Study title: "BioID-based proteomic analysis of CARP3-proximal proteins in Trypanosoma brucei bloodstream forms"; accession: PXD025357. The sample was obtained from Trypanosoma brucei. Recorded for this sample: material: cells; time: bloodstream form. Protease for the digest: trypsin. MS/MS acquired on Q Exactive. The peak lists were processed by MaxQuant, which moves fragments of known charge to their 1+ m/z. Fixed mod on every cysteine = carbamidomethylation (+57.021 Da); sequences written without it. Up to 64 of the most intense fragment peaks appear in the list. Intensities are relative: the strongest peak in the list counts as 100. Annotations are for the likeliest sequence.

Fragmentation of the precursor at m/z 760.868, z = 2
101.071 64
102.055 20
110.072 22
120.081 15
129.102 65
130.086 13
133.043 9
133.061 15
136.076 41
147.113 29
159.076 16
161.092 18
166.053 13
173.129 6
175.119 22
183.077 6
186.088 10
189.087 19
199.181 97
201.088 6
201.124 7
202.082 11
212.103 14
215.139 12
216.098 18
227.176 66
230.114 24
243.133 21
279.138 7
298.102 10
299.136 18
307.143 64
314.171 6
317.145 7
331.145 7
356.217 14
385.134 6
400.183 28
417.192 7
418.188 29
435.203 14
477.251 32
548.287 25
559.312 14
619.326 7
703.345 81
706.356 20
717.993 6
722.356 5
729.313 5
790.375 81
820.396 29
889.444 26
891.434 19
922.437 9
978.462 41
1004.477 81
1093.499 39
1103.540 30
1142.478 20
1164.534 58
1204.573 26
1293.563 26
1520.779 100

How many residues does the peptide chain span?
14 residues long.

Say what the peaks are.
790.375	y7
703.345	y6
1004.477	y9
129.102	y1-H2O
101.071	Imm-Q
307.143	y2
477.251	y4
1103.540	y10
418.188	b4
147.113	y1
400.183	b4-H2O
1204.573	y11
889.444	y8
102.055	Imm-E
189.087	b2
299.136	b3-H2O
161.092	a2
130.086	y1-NH3
133.043	Imm-C(cam)
331.145	int(GLC)
317.145	b3
314.171	int(VDV)

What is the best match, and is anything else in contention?
TSQTVDVSPEGLCK
Match probability: 99%
Next best: none found

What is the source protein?
glutamine--fructose-6-phosphate transaminase (isomerizing) (Tb07.10C21.470, Q582H1), residues 267 to 280.

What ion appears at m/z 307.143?
m/z 307.143 is due to y2, that is, the last 2 residues (CK), charge 1+.

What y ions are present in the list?
y1, y2, y4, y6, y7, y8, y9, y10 and y11.